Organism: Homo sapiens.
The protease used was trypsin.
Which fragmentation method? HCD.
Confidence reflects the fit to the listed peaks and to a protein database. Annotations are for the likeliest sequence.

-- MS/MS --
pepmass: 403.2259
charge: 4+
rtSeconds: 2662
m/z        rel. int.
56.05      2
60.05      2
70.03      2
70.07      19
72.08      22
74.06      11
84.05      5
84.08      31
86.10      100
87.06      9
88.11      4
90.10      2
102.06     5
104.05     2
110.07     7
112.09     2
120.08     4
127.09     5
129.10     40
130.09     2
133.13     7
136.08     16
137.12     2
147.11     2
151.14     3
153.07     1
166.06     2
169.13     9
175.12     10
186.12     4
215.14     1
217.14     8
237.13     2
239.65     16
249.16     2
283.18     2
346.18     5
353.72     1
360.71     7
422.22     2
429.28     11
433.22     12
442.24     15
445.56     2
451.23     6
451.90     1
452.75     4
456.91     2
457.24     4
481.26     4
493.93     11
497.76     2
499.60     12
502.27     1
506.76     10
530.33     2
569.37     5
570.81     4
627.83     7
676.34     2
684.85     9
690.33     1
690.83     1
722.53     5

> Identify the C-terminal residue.
Arginine (R).

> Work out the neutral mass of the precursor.
First m/z − 1.00728, then × 4: 1608.874 Da.

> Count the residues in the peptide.
The peptide is 12 residues long.

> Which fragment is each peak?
{"y1": 175.12, "y3(2+)": 239.65, "y5(2+)": 360.71, "y6(2+)": 442.24, "y7(2+)": 506.76, "y8(2+)": 570.81, "y9(2+)": 627.83, "y10(2+)": 684.85, "y10(3+)": 456.91, "y11(3+)": 499.60, "y7-H2O(2+)": 497.76, "y10-NH3(2+)": 676.34, "internal EFR": 433.22, "immonium E-H2O": 84.05, "immonium K-NH3": 84.08, "immonium L/I": 86.10, "immonium N": 87.06, "immonium E": 102.06, "immonium R-NH3": 112.09, "immonium F": 120.08, "immonium Y": 136.08}

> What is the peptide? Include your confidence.
1) LKNNKEYLEFRR: 99%

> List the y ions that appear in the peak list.
y1, y3, y5, y6, y7, y8, y9, y10 and y11.

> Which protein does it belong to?
Protein NipSnap homolog 1 (NIPSNAP1, Q9BPW8), residues 142 to 153.

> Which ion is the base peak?
At m/z 86.10 the ion is immonium L/I, which denotes the immonium ion of leucine or isoleucine.